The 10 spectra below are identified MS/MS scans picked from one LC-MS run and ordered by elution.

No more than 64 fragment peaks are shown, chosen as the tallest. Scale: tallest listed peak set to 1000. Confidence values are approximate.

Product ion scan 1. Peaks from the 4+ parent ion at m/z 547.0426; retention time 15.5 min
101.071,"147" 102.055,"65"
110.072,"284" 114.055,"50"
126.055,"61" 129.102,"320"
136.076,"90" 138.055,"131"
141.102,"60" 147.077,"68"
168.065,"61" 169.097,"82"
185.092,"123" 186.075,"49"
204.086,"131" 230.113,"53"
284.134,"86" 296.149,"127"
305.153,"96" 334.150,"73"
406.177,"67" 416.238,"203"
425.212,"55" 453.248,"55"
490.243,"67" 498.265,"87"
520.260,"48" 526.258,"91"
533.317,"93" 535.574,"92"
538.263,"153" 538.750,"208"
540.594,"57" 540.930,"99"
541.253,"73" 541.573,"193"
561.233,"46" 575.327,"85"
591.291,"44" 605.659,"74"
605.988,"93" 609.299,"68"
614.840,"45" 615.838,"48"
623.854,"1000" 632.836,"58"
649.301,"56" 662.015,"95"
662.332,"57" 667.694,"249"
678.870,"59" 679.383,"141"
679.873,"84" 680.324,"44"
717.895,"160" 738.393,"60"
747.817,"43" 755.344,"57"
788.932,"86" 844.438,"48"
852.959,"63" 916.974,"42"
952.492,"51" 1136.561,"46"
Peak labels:
575.327	y11(2+)
623.854	y12(2+)
416.238	y12(3+)
788.932	y15(2+)
852.959	y16(2+)
667.694	y19(3+)
114.055	b1
185.092	b2
609.299	b6
844.438	y16-NH3(2+)
591.291	b6-H2O
425.212	internal PAQQ
526.258	internal PAQQT
101.071	immonium Q
136.076	immonium Y
Suggested sequence: (ac)-AAPAQQTTQPGGGKRKGKAQY (high, 90%)
PTMs: acetylation on the N-terminus
Share of listed intensity explained: 35%
Bonds covered: 6 of 20
From protein: THUMP domain-containing protein 1 (THUMPD1, Q9NXG2)
Organism: Homo sapiens

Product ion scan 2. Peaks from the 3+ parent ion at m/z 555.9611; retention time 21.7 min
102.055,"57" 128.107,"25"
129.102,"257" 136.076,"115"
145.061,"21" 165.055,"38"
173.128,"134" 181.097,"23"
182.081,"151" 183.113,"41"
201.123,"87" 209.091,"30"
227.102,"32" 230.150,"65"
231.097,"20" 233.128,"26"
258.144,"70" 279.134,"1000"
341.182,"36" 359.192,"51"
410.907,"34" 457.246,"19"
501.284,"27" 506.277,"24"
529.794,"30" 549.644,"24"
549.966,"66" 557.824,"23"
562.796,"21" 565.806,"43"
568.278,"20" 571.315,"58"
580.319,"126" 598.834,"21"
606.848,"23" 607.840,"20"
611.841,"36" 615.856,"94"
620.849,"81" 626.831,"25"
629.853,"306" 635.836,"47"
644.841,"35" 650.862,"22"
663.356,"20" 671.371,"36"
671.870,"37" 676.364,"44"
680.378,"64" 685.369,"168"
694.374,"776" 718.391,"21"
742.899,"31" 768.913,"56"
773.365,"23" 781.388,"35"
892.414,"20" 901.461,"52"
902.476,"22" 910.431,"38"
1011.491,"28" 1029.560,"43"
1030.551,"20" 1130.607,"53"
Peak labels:
182.081	y1
279.134	y2
145.061	b2
258.144	b3
359.192	b4
529.794	b10(2+)
580.319	b11(2+)
629.853	b12(2+)
694.374	b13(2+)
742.899	b14(2+)
341.182	b4-H2O
571.315	b11-H2O(2+)
620.849	b12-H2O(2+)
685.369	b13-H2O(2+)
230.150	a3
173.128	internal TV-CO
183.113	internal TV-H2O
201.123	internal TV
209.091	internal EP-H2O
227.102	internal EP
231.097	internal ET
102.055	immonium E
136.076	immonium Y
Suggested sequence: SGLTKKKEGETVEPY (very high, 99%)
PTMs: none
Share of listed intensity explained: 68%
Bonds covered: 8 of 14
From protein: ATP-dependent RNA helicase A (DHX9, Q08211)
Organism: Homo sapiens

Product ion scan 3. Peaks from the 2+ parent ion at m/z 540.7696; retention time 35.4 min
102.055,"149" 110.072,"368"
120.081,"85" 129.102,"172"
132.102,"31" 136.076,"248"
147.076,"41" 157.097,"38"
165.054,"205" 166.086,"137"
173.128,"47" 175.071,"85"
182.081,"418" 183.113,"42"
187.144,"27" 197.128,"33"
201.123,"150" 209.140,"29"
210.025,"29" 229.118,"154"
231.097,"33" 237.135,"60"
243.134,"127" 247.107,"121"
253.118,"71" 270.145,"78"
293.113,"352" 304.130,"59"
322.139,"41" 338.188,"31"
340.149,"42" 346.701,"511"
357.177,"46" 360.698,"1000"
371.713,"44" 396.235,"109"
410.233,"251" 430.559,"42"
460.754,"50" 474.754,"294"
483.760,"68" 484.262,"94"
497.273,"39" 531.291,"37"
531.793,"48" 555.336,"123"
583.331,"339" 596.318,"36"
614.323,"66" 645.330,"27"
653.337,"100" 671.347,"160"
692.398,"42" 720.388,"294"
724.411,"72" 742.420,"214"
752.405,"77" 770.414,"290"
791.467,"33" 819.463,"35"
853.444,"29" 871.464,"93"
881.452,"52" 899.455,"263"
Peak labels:
182.081	y1
614.323	b6
671.347	b7
770.414	b8
899.455	b9
293.113	y2-H2O
596.318	b6-H2O
653.337	b7-H2O
752.405	b8-H2O
881.452	b9-H2O
102.055	a1
742.420	a8
871.464	a9
136.076	immonium Y
Suggested sequence: EGTRAVGVEY (high, 90%)
PTMs: none
Share of listed intensity explained: 30%
Bonds covered: 4 of 9
From protein: Choline dehydrogenase, mitochondrial (CHDH, Q8NE62)
Organism: Homo sapiens
Probable co-eluting peptide: ARQQVHVEL/2 at m/z 540.30, with y1 132.102, b4 484.262, y4 497.273, b5 583.331, b6 720.388, b7 819.463

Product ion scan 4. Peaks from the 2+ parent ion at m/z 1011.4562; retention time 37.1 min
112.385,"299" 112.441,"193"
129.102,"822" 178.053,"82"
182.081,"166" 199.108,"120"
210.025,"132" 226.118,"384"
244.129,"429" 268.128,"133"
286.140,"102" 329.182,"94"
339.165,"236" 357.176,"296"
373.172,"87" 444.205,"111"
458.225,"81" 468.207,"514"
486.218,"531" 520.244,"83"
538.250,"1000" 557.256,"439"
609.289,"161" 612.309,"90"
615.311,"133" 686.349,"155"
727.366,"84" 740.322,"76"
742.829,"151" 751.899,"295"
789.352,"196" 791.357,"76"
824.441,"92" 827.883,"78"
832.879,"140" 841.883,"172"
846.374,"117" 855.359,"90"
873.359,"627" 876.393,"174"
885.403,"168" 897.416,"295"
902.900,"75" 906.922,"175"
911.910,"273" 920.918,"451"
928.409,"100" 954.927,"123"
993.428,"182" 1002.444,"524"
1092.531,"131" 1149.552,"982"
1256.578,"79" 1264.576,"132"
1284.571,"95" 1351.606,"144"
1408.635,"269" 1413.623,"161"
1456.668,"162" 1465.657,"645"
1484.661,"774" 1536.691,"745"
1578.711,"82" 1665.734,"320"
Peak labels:
182.081	y1
538.250	y5
609.289	y6
1092.531	y10
1149.552	y11
1264.576	y12
1351.606	y13
1408.635	y14
1465.657	y15
1536.691	y16
1665.734	y17
897.416	y18(2+)
954.927	y19(2+)
357.176	b3
486.218	b4
557.256	b5
873.359	b9
1413.623	b14
1484.661	b15
742.829	b15(2+)
791.357	b16(2+)
841.883	b17(2+)
885.403	b18(2+)
920.918	b19(2+)
520.244	y5-H2O
339.165	b3-H2O
468.207	b4-H2O
740.322	b8-H2O
832.879	b17-H2O(2+)
876.393	b18-H2O(2+)
911.910	b19-H2O(2+)
329.182	a3
458.225	a4
1456.668	a15
1002.444	prec-H2O(2+)
199.108	internal PT
244.129	internal DK
268.128	internal PTS-H2O
286.140	internal PTS
373.172	internal DKE
Suggested sequence: (ac)-ADKEAGGSDGPRETAPTSAY (very high, 99%)
PTMs: acetylation on the N-terminus
Share of listed intensity explained: 75%
Bonds covered: 16 of 19
From protein: Heat shock 70 kDa protein 12A (HSPA12A, O43301)
Organism: Homo sapiens

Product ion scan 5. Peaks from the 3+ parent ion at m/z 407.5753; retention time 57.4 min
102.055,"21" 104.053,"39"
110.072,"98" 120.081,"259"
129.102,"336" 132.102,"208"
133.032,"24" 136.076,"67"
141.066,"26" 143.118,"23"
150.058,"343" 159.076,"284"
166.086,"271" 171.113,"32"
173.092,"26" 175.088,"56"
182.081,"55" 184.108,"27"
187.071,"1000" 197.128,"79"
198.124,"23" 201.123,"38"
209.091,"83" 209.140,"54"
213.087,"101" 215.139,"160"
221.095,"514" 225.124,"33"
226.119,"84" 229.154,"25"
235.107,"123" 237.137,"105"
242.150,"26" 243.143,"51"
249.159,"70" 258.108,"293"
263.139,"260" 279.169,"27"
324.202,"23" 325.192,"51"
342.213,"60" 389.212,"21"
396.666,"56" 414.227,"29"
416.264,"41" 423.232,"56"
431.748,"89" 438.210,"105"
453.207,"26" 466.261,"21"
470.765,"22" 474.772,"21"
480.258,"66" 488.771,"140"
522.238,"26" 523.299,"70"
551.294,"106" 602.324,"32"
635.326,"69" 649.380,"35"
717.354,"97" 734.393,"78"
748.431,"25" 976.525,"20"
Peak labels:
132.102	y1
243.143	b2
342.213	b3
649.380	b6
325.192	b6(2+)
431.748	b8(2+)
976.525	b9
488.771	b9(2+)
226.119	b2-NH3
324.202	b3-H2O
423.232	b8-NH3(2+)
480.258	b9-NH3(2+)
110.072	immonium H
Suggested sequence: NKVLGHVNNIL (high, 90%)
PTMs: none
Share of listed intensity explained: 15%
Bonds covered: 6 of 10
From protein: Ganglioside-induced differentiation-associated protein 1 (GDAP1, Q8TB36)
Organism: Homo sapiens

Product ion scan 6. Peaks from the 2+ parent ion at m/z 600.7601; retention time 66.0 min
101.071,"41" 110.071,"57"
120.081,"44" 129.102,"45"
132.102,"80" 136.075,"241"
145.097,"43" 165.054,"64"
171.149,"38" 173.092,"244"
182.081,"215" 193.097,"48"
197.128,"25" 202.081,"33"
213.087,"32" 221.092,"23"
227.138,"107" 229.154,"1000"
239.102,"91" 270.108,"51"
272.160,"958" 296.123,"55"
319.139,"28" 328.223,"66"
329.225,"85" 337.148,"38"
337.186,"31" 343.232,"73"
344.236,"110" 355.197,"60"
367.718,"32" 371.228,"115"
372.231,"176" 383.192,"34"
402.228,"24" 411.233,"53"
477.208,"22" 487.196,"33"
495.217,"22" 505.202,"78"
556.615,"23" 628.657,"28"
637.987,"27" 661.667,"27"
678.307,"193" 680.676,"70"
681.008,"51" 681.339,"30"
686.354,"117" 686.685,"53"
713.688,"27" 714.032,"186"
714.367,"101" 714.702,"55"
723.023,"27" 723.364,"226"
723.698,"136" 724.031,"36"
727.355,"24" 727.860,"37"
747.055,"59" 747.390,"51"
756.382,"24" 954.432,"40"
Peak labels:
182.081	y1
239.102	y2
296.123	y3
678.307	y7
202.081	b3
221.092	y2-H2O
505.202	b6-H2O
136.075	immonium Y
Suggested sequence: SGGYGTPDGLGGY (high, 90%)
PTMs: none
Share of listed intensity explained: 15%
Bonds covered: 5 of 12
From protein: Heterogeneous nuclear ribonucleoprotein H3 (HNRNPH3, P31942)
Organism: Homo sapiens

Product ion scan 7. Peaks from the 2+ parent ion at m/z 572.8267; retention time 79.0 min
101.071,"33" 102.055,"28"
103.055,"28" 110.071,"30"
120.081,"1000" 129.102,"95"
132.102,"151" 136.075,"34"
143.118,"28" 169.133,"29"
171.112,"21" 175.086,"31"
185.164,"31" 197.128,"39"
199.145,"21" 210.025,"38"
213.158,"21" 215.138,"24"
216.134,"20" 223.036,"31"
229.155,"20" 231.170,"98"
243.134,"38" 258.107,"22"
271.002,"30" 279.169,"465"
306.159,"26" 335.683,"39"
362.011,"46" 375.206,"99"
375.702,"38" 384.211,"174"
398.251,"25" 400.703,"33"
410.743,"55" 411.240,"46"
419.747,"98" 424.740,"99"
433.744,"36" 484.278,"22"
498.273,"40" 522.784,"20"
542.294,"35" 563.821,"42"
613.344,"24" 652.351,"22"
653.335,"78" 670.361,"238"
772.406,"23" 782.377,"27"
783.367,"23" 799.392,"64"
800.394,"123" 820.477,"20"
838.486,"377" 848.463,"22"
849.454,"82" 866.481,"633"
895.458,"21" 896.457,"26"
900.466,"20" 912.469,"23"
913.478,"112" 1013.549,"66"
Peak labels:
132.102	y1
279.169	y2
398.251	b3
613.344	b6
670.361	b7
335.683	b7(2+)
384.211	b8(2+)
866.481	b9
433.744	b9(2+)
1013.549	b10
652.351	b7-H2O
653.335	b7-NH3
375.206	b8-H2O(2+)
375.702	b8-NH3(2+)
848.463	b9-H2O
849.454	b9-NH3
424.740	b9-H2O(2+)
498.273	b10-H2O(2+)
101.071	a1
838.486	a9
563.821	prec-H2O(2+)
169.133	internal PV-CO
197.128	internal PV
120.081	immonium F
Suggested sequence: QLRAGSGPVFL (very high, 99%)
PTMs: none
Share of listed intensity explained: 71%
Bonds covered: 6 of 10
From protein: Nucleoplasmin-2 (NPM2, Q86SE8)
Organism: Homo sapiens

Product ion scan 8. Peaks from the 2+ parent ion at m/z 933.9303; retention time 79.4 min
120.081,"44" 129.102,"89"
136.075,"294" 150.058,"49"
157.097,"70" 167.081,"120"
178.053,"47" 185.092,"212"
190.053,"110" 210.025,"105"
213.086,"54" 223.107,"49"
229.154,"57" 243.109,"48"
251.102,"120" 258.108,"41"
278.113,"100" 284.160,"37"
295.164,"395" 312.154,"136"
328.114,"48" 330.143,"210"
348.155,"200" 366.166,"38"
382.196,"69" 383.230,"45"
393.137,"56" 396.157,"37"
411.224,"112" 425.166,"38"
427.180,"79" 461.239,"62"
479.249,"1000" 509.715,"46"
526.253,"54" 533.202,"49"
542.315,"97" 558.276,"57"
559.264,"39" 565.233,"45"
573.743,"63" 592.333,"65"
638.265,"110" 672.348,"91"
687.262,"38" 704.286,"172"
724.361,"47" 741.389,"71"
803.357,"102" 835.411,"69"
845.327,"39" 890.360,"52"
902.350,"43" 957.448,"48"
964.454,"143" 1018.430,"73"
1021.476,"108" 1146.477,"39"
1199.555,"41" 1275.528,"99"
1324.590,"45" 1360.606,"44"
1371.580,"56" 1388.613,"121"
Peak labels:
295.164	y2
382.196	y3
479.249	y4
592.333	y5
190.053	b1
533.202	b4
890.360	b7
1018.430	b8
509.715	b8(2+)
1146.477	b9
573.743	b9(2+)
1275.528	b10
638.265	b10(2+)
1388.613	b11
461.239	y4-H2O
565.233	b9-NH3(2+)
1371.580	b11-NH3
1360.606	a11
157.097	internal PS-CO
167.081	internal PS-H2O
185.092	internal PS
223.107	internal SY-CO
243.109	internal NQ
251.102	internal SY
258.108	internal QE
330.143	internal PSY-H2O
348.155	internal PSY
136.075	immonium Y
Suggested sequence: (ac)-M(ox)NQTDKNQQEIPSYL (very high, 99%)
PTMs: acetylation on the N-terminus and oxidation on M1
Share of listed intensity explained: 61%
Bonds covered: 9 of 14
From protein: Transmembrane protein 263 (TMEM263, Q8WUH6)
Organism: Homo sapiens

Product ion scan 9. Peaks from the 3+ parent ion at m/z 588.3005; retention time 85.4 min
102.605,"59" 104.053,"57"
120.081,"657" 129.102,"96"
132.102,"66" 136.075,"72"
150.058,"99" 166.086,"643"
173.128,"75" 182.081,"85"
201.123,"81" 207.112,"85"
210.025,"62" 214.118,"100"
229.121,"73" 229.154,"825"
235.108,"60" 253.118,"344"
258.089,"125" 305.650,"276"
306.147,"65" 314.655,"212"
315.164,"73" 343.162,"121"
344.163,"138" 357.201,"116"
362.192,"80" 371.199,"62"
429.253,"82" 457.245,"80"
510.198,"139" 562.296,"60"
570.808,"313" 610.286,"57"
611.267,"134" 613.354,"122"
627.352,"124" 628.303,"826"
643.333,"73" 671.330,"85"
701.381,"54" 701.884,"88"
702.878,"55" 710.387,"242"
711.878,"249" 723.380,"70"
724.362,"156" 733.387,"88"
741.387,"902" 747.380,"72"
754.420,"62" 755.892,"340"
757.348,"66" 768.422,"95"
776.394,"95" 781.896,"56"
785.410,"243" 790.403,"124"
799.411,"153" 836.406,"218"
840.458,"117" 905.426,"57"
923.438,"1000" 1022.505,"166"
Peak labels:
166.086	y1
253.118	y2
510.198	y4
836.406	y7
923.438	y8
1022.505	y9
628.303	b5
314.655	b5(2+)
741.387	b6
371.199	b6(2+)
840.458	b7
570.808	b10(2+)
627.352	b11(2+)
755.892	b13(2+)
799.411	b14(2+)
235.108	y2-H2O
905.426	y8-H2O
305.650	b5-H2O(2+)
723.380	b6-H2O
724.362	b6-NH3
362.192	b6-H2O(2+)
562.296	b10-NH3(2+)
747.380	b13-NH3(2+)
790.403	b14-H2O(2+)
258.089	internal PC(cam)
120.081	immonium F
Suggested sequence: QLRDDIVSGRLPC(cam)SF (very high, 99%)
PTMs: carbamidomethylation on C13
Share of listed intensity explained: 63%
Bonds covered: 8 of 14
From protein: Band 4.1-like protein 3 (EPB41L3, Q9Y2J2)
Organism: Homo sapiens

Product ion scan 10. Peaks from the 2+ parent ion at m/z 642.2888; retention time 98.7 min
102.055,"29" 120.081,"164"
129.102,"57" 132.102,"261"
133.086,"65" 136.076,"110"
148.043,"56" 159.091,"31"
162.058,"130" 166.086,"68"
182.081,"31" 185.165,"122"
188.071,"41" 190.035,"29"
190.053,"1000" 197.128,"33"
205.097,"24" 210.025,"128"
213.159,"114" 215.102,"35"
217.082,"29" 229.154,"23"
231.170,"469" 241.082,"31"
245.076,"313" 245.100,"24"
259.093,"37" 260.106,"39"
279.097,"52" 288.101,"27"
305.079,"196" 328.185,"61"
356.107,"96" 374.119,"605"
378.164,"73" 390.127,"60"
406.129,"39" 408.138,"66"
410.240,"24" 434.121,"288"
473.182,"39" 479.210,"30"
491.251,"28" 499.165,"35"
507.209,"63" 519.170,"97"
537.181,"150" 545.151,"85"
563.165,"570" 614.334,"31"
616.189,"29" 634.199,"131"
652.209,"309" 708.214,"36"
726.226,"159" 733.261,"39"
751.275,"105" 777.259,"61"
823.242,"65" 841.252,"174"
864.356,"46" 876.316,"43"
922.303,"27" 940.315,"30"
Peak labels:
132.102	y1
231.170	y2
190.053	b1
305.079	b2
434.121	b3
563.165	b4
726.226	b5
841.252	b6
940.315	b7
213.159	y2-H2O
241.082	b2-CH4SO
499.165	b4-CH4SO
545.151	b4-H2O
708.214	b5-H2O
777.259	b6-CH4SO
823.242	b6-H2O
922.303	b7-H2O
162.058	a1
406.129	a3
215.102	internal DV
217.082	internal DE-CO
245.076	internal DE
259.093	internal EE
279.097	internal YD
328.185	internal DVI
356.107	internal DEE-H2O
374.119	internal DEE
378.164	internal YDV
390.127	internal EYD-H2O
408.138	internal EYD
491.251	internal YDVI
507.209	internal EYDV
537.181	internal DEEY
102.055	immonium E
136.076	immonium Y
Suggested sequence: (ac)-M(ox)DEEYDVIVL (very high, 99%)
PTMs: acetylation on the N-terminus and oxidation on M1
Share of listed intensity explained: 75%
Bonds covered: 9 of 9
From protein: Rab GDP dissociation inhibitor alpha (GDI1, P31150)
Organism: Homo sapiens

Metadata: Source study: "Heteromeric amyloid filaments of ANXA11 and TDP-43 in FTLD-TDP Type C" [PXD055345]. The material is from Homo sapiens. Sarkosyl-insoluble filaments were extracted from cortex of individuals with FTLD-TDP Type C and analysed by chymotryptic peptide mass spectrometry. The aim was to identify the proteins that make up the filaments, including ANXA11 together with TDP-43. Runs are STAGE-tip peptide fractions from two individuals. Experimental condition: material: prefrontal cortex, sarkosyl-insoluble filament extract; clinical group: FTLD-TDP type C; extract: sarkosyl-insoluble, chymotrypsin digest; fraction: 1. The proteins had been digested by chymotrypsin. Spectra were recorded on Q Exactive Plus using HCD fragmentation.